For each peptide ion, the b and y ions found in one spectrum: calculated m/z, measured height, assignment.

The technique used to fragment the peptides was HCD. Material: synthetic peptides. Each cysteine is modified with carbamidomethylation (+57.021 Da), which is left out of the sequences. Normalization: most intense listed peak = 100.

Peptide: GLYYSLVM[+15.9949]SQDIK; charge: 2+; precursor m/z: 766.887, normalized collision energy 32
147.113 : 17 <y1>
171.113 : 21 <b2>
260.197 : 23 <y2>
334.176 : 64 <b3>
375.224 : 16 <y3>
475.255 : 2 <y8^2+>
497.239 : 2 <b4>
503.282 : 10 <y4>
518.771 : 2 <y9^2+>
584.271 : 5 <b5>
590.314 : 38 <y5>
697.356 : 5 <b6>
737.350 : 53 <y6>
836.418 : 62 <y7>
949.502 : 34 <y8>
1036.534 : 100 <y9>
1199.598 : 51 <y10>
1362.661 : 7 <y11>

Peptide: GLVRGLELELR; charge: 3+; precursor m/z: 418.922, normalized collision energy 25
144.605 : 1 <y2^2+>
171.113 : 8 <b2>
175.119 : 5 <y1>
209.126 : 1 <y3^2+>
213.645 : 1 <b4^2+>
242.156 : 1 <b5^2+>
265.668 : 5 <y4^2+>
270.181 : 1 <b3>
288.203 : 22 <y2>
298.698 : 1 <b6^2+>
363.219 : 2 <b7^2+>
386.732 : 1 <y6^2+>
417.246 : 24 <y3>
419.761 : 1 <b8^2+>
426.282 : 3 <b4>
483.304 : 3 <b5>
484.282 : 3 <b9^2+>
493.293 : 9 <y8^2+>
530.330 : 27 <y4>
542.827 : 100 <y9^2+>
596.388 : 10 <b6>
599.369 : 1 <y10^2+>
659.372 : 8 <y5>
725.430 : 17 <b7>
772.456 : 1 <y6>
829.478 : 1 <y7>
838.515 : 2 <b8>
967.557 : 1 <b9>

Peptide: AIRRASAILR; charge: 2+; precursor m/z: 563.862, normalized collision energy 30
175.119 : 100 <y1>
341.230 : 31 <b3>
393.751 : 15 <y7^2+>
471.801 : 18 <y8^2+>
476.806 : 15 <b9^2+>
497.331 : 11 <b4>
630.393 : 35 <y6>
786.494 : 29 <y7>
952.605 : 47 <b9>

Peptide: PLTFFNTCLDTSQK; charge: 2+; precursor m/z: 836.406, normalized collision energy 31
147.113 : 20 <y1>
211.144 : 100 <b2>
275.171 : 12 <y2>
312.192 : 68 <b3>
362.203 : 23 <y3>
459.260 : 18 <b4>
463.251 : 43 <y4>
578.278 : 22 <y5>
606.329 : 9 <b5>
691.362 : 16 <y6>
720.372 : 6 <b6>
821.419 : 5 <b7>
851.393 : 23 <y7>
952.440 : 34 <y8>
1066.483 : 45 <y9>
1209.561 : 5 <b10>
1213.552 : 50 <y10>
1360.620 : 26 <y11>
1461.668 : 38 <y12>
1574.752 : 6 <y13>

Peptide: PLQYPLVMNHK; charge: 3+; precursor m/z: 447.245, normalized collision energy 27
147.113 : 5 <y1>
211.144 : 9 <b2>
265.131 : 5 <y4^2+>
284.172 : 13 <y2>
314.665 : 11 <y5^2+>
339.203 : 35 <b3>
398.215 : 13 <y3>
419.734 : 14 <y7^2+>
501.265 : 6 <y8^2+>
502.266 : 100 <b4>
529.255 : 59 <y4>
565.295 : 2 <y9^2+>
599.319 : 24 <b5>
621.837 : 3 <y10^2+>
628.324 : 74 <y5>
712.403 : 28 <b6>
741.408 : 16 <y6>
811.471 : 3 <b7>
838.460 : 20 <y7>
1001.524 : 4 <y8>

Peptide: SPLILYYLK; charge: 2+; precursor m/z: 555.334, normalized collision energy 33
147.113 : 33 <y1>
185.092 : 71 <b2>
260.197 : 28 <y2>
298.176 : 86 <b3>
350.207 : 1 <y5^2+>
411.260 : 23 <b4>
423.260 : 34 <y3>
511.818 : 66 <y8^2+>
524.344 : 9 <b5>
586.324 : 47 <y4>
687.408 : 6 <b6>
699.408 : 100 <y5>
812.492 : 92 <y6>
850.471 : 4 <b7>
925.576 : 65 <y7>
1022.628 : 3 <y8>

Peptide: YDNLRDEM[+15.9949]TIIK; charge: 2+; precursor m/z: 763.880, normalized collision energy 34
147.113 : 100 <y1>
260.197 : 71 <y2>
279.098 : 11 <b2>
453.701 : 11 <b7^2+>
527.219 : 31 <b8^2+>
577.743 : 15 <b9^2+>
906.395 : 17 <b7>
1053.431 : 13 <b8>
1154.478 : 55 <b9>
1267.562 : 39 <b10>

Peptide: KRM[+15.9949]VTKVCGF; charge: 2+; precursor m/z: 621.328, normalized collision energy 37
166.086 : 49 <y1>
223.108 : 24 <y2>
380.729 : 31 <b6^2+>
383.138 : 100 <y3>
510.278 : 46 <b8^2+>
557.281 : 19 <y9^2+>
760.450 : 35 <b6>
859.518 : 34 <b7>

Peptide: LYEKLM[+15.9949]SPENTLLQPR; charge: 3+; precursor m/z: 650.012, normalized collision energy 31
175.119 : 6 <y1>
272.172 : 40 <y2>
277.155 : 24 <b2>
400.230 : 29 <y3>
406.197 : 6 <b3>
513.314 : 100 <y4>
534.292 : 20 <b4>
534.296 : 20 <y9^2+>
554.273 : 2 <b9^2+>
626.398 : 52 <y5>
647.376 : 8 <b5>
661.818 : 10 <b11^2+>
727.446 : 35 <y6>
771.919 : 6 <y13^2+>
794.412 : 11 <b6>
836.440 : 21 <y14^2+>
841.489 : 53 <y7>
881.444 : 18 <b7>
917.972 : 9 <y15^2+>
970.532 : 14 <y8>
1067.584 : 20 <y9>
1107.539 : 7 <b9>
1154.616 : 9 <y10>
1414.736 : 2 <y12>

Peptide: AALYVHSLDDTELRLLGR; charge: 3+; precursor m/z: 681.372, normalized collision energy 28
143.081 : 4 <b2>
175.119 : 2 <y1>
232.140 : 1 <y2>
256.166 : 25 <b3>
364.250 : 12 <y6^2+>
419.229 : 15 <b4>
458.309 : 1 <y4>
479.296 : 20 <y8^2+>
518.297 : 6 <b5>
536.809 : 12 <y9^2+>
594.323 : 4 <y10^2+>
650.865 : 9 <y11^2+>
655.356 : 6 <b6>
694.381 : 47 <y12^2+>
742.388 : 3 <b7>
762.910 : 100 <y13^2+>
812.444 : 49 <y14^2+>
893.976 : 34 <y15^2+>
950.518 : 9 <y16^2+>
957.584 : 1 <y8>
970.499 : 2 <b9>
1072.611 : 1 <y9>
1085.526 : 4 <b10>

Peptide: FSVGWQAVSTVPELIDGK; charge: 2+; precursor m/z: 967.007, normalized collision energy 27
147.113 : 5 <y1>
204.134 : 7 <y2>
235.108 : 5 <b2>
319.161 : 23 <y3>
391.198 : 7 <b4>
432.245 : 8 <y4>
545.329 : 8 <y5>
577.277 : 12 <b5>
705.336 : 11 <b6>
771.425 : 100 <y7>
776.373 : 14 <b7>
870.493 : 11 <y8>
875.441 : 11 <b8>
971.541 : 17 <y9>
1058.573 : 74 <y10>
1157.641 : 35 <y11>
1228.678 : 46 <y12>
1356.737 : 26 <y13>

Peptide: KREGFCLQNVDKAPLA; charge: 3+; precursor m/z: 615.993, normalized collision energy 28
203.139 : 12 <y2>
285.203 : 4 <b2>
300.192 : 82 <y3>
371.229 : 18 <y4>
389.687 : 31 <b6^2+>
414.235 : 10 <y8^2+>
446.229 : 51 <b7^2+>
478.264 : 6 <y9^2+>
499.324 : 5 <y5>
510.258 : 97 <b8^2+>
567.280 : 56 <b9^2+>
614.351 : 52 <y6>
616.814 : 38 <b10^2+>
618.336 : 9 <b5>
674.327 : 25 <b11^2+>
688.356 : 5 <y12^2+>
713.419 : 24 <y7>
738.375 : 22 <b12^2+>
773.893 : 100 <b13^2+>
778.366 : 9 <b6>
822.420 : 7 <b14^2+>
827.462 : 39 <y8>
859.438 : 6 <y15^2+>
878.962 : 29 <b15^2+>
891.451 : 30 <b7>
955.521 : 10 <y9>
1019.509 : 14 <b8>

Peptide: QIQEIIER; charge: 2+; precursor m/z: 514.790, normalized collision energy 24
175.119 : 21 <y1>
242.150 : 37 <b2>
304.162 : 43 <y2>
370.208 : 8 <b3>
394.219 : 30 <y6^2+>
417.246 : 100 <y3>
450.761 : 5 <y7^2+>
499.251 : 5 <b4>
530.330 : 58 <y4>
612.335 : 5 <b5>
659.372 : 67 <y5>
787.431 : 76 <y6>
900.515 : 3 <y7>

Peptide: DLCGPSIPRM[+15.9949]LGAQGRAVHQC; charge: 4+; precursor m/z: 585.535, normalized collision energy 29
179.048 : 30 <y1>
229.118 : 45 <b2>
307.107 : 12 <y2>
389.149 : 11 <b3>
444.166 : 4 <y3>
446.170 : 2 <b4>
532.933 : 15 <y14^3+>
570.628 : 3 <y15^3+>
599.635 : 5 <b17^3+>
599.638 : 5 <y16^3+>
631.989 : 46 <y17^3+>
632.657 : 25 <b18^3+>
650.996 : 100 <y18^3+>
672.319 : 2 <y12^2+>
704.340 : 80 <y19^3+>
798.896 : 6 <y14^2+>
827.394 : 2 <y7>
947.480 : 3 <y17^2+>